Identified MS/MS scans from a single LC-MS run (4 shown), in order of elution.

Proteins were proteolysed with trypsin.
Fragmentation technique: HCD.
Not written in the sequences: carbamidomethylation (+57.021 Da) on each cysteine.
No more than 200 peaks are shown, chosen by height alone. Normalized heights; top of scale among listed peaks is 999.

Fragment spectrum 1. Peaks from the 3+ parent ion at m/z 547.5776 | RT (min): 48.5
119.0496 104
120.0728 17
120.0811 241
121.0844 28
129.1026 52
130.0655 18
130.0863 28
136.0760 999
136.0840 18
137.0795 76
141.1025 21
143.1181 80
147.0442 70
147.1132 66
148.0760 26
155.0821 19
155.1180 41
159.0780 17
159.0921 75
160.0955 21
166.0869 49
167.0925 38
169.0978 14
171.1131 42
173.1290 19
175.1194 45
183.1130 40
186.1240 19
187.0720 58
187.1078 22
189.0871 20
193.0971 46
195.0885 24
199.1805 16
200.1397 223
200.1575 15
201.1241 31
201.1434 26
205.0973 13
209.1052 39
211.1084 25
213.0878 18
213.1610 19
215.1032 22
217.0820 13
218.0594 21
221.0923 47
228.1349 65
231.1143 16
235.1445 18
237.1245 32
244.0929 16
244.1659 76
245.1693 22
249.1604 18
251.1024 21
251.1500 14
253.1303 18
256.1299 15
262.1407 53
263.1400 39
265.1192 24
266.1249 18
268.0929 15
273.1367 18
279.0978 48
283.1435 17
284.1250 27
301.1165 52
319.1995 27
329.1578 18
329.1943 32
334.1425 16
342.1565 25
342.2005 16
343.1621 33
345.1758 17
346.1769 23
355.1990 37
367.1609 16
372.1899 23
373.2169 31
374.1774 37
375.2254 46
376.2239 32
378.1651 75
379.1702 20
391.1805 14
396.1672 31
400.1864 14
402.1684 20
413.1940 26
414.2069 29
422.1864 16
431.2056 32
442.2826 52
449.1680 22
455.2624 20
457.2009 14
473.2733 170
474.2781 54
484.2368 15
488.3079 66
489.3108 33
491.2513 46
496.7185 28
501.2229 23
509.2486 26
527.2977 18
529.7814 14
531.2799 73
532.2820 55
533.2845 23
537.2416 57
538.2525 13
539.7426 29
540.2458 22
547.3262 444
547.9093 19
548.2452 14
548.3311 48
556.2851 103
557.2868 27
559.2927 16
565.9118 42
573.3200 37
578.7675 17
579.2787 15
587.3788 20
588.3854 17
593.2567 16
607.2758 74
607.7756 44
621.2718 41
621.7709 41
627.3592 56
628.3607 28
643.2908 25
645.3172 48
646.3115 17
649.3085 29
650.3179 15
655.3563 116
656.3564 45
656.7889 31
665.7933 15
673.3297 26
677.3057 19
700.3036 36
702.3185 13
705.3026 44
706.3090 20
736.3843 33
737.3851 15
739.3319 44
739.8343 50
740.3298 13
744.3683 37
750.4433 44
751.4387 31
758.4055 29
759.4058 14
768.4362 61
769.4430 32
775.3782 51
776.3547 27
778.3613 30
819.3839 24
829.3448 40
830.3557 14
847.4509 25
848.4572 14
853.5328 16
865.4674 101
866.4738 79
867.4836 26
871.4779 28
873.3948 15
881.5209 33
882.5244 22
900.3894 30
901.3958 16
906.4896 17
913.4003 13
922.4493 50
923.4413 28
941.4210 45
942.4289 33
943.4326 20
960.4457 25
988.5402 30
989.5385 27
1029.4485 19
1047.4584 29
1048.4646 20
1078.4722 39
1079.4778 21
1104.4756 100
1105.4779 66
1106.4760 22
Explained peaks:
y1 +F 166.09
y2 +A 237.12
y3 +H 374.18
y4 +G 431.21
y6 +AF 649.31
y7 +E 778.36
y8 +Y 941.42
y9 +H 1078.47
y9^2+ 539.74
y13^2+ 739.33
b2 +YG 221.09
b6 700.30
b8^2+ +YE 496.72
y1-H2O 148.08
y4-H2O 413.19
y12-NH3^2+ 702.32
a2 193.10
int. GHA 266.12
int. GEN 301.12
int. FGH 342.16
int. ENV 343.16
int. GENV 400.19
imm F 120.08
imm Y 136.08
imm F isotope 121.08
imm Y isotope 137.08
y9^2+ isotope 540.25
y6 isotope 650.32
y13^2+ isotope 739.83
y13^2+ 2nd isotope 740.33
y8 isotope 942.43
y8 2nd isotope 943.43
y9 isotope 1079.48
Candidate: YGENVHYEAFGHAF (prob. 98%)
Precursor error: +3.3 ppm
Share of listed intensity explained: 27%
Cleavages seen: 10 of 13

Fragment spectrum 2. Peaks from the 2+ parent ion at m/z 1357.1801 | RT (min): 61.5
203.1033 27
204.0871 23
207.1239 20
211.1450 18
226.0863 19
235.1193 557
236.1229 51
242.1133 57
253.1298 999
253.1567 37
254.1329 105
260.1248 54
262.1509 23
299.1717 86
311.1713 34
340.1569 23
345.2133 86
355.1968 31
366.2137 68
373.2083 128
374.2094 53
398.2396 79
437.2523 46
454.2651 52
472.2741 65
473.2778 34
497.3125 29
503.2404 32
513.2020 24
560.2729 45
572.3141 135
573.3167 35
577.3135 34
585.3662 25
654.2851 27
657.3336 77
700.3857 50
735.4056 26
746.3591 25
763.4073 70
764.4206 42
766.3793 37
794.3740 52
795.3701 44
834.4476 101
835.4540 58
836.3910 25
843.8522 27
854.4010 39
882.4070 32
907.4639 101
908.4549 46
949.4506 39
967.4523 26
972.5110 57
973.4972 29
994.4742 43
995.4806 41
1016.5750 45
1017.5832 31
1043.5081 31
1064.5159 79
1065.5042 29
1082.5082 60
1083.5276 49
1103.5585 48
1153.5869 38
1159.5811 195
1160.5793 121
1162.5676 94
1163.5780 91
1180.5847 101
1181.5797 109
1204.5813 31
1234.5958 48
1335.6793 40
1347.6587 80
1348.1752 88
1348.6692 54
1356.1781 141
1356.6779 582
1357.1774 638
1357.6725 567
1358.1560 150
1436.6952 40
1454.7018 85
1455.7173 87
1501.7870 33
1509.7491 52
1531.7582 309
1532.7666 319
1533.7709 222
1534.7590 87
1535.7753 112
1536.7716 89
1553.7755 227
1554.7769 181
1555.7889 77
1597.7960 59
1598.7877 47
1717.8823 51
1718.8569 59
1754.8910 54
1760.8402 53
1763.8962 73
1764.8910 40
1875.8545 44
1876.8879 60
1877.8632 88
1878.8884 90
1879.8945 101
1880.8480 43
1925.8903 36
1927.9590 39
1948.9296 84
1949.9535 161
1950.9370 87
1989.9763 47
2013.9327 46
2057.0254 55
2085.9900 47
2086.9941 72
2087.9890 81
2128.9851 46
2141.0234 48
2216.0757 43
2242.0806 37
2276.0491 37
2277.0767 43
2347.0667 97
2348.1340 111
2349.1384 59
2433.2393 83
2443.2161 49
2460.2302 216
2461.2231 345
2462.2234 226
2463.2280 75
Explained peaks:
y2 +SR 262.15
y5 +PNV 572.31
y9 972.51
y10 +M 1103.56
y11 +M 1234.60
y12 +L 1347.66
y14 +PS 1531.76
y14^2+ 766.38
y16 +SV 1717.88
y17 +C 1877.86
y18 +A 1948.93
y19 +H 2085.99
y19^2+ 1043.51
b3 +GLQ 299.17
b4 +V 398.24
b5 +V 497.31
b7 +EH 763.41
b8 +A 834.45
b9 +C 994.47
b11 +SV 1180.58
b18 1925.89
b11-H2O 1162.57
parent^2+ 1356.18
int. PNV 311.17
y5 isotope 573.32
b8 isotope 835.45
b9 isotope 995.48
b11-H2O isotope 1163.58
b11 isotope 1181.58
y12 isotope 1348.67
parent^2+ isotope 1356.68
parent^2+ 2nd isotope 1357.18
parent^2+ 3rd isotope 1357.67
y14 isotope 1532.77
y14 2nd isotope 1533.77
y19 isotope 2086.99
y19 2nd isotope 2087.99
Candidate: GLQVVEHACSVPSLMMGETLPNVSR isolated at M+2 (prob. 99%)
Share of listed intensity explained: 37%
Cleavages seen: 15 of 24

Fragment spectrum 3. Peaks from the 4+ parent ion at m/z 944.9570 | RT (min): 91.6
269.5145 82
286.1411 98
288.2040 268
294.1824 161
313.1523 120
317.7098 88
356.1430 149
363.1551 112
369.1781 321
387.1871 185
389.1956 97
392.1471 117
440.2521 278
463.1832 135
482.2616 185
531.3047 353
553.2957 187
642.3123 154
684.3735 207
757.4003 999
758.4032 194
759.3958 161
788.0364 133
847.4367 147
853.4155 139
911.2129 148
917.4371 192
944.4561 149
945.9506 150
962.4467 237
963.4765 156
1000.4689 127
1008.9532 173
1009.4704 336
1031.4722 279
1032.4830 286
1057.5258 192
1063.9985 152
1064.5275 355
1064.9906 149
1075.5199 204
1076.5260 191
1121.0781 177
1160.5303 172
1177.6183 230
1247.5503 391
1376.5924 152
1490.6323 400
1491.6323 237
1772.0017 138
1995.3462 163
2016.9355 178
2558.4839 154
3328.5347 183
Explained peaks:
y2 +IR 288.20
y4 +GW 531.30
y6 +PE 757.40
y7 +C 917.44
y8 +N 1031.47
y9 +E 1160.53
y10 +S 1247.55
y12 +DQ 1490.63
y17 2016.94
y17^2+ 1008.95
b3 +DLG 286.14
b4 +T 387.19
b9 962.45
b10 +I 1075.52
y18-H2O^2+ 1064.00
b4-H2O 369.18
b5-H2O 482.26
b6-H2O 553.30
b10-H2O 1057.53
parent^4+ 944.46
int. QPS 313.15
int. FED 392.15
int. PTLQ 440.25
int. AFED 463.18
int. PSQTID 642.31
int. PFPTLQ 684.37
y6 isotope 758.40
y8 isotope 1032.48
b10 isotope 1076.53
y12 isotope 1491.63
Candidate: DLGTIAFEDIPFPTLQPSQTIDQSENCPEGWIR isolated at M+2 (prob. 85%)
Share of listed intensity explained: 65%
Cleavages seen: 13 of 32

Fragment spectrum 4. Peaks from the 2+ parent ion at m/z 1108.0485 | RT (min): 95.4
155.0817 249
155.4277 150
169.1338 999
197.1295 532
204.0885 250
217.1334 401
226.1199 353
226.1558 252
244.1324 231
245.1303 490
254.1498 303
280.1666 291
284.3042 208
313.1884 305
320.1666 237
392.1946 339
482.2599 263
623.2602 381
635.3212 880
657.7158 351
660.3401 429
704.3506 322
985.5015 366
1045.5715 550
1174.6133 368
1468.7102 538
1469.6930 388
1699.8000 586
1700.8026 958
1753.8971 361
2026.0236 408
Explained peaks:
y3 +VAM 320.17
y7 660.34
b2 +DK 244.13
b5 +PFF 635.32
b9 1045.57
b10 +E 1174.61
b12 +YM 1468.71
b15 +SSG 1699.80
b2-H2O 226.12
a3 313.19
int. GPV 254.15
int. PFF 392.19
b15 isotope 1700.80
Candidate: DKPFFPSLIEYMSSGPVVAM (prob. 90%)
Precursor error: +3.8 ppm
Share of listed intensity explained: 48%
Cleavages seen: 8 of 19